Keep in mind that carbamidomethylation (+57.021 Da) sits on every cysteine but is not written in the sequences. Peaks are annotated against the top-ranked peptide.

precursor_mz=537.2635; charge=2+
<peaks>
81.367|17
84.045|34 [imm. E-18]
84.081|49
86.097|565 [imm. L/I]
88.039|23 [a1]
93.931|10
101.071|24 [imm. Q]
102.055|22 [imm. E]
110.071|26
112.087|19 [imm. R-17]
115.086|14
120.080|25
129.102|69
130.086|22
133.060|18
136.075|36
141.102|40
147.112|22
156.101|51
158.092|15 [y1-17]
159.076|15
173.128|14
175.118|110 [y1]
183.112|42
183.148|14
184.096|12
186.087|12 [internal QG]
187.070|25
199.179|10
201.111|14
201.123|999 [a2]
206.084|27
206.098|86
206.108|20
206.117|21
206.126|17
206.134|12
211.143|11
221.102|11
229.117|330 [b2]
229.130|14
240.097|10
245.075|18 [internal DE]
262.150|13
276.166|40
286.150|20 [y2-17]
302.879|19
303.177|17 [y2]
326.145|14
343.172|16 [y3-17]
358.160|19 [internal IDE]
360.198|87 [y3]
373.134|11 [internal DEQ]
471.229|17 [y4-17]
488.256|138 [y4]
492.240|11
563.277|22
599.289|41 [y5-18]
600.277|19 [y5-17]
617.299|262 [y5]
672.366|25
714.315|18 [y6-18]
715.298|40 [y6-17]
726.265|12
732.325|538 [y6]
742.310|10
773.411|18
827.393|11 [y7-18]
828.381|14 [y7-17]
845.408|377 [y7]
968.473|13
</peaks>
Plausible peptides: {"DIIDEQGQR": "secure, 99%"}
PTMs: none | Formula: C43H72N14O18 | Monoisotopic mass: 1072.5149 Da | Backbone bonds with an ion: 7 of 8 | Organism: Mus musculus | Observed mass: 1072.512 Da | Order not shown by the fragments: D1-I2

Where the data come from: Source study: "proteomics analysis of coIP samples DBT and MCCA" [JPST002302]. The sample was prepared from Mus musculus. Conditions of this sample: genotype: wild type; treatment: anti-MCCA antibody pull-down. Proteolytic enzyme: trypsin. Fragmentation by HCD; spectra measured on Q Exactive.